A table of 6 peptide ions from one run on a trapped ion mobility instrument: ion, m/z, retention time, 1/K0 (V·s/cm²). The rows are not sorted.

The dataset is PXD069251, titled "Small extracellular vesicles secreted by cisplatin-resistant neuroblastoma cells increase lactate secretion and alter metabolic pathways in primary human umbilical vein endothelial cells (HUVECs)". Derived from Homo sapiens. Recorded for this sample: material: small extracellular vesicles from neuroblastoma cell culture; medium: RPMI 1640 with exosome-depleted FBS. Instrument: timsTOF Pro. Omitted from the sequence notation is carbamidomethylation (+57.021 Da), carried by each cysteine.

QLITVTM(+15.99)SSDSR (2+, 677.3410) RT 19.9 min; 1/K0 = 0.967
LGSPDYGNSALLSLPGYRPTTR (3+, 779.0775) RT 37.7 min; 1/K0 = 0.899
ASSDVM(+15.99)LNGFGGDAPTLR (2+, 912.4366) RT 33.5 min; 1/K0 = 1.080
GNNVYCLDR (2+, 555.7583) RT 17.5 min; 1/K0 = 0.865
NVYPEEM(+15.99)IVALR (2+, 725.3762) RT 34.0 min; 1/K0 = 0.981
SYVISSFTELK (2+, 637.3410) RT 37.2 min; 1/K0 = 0.944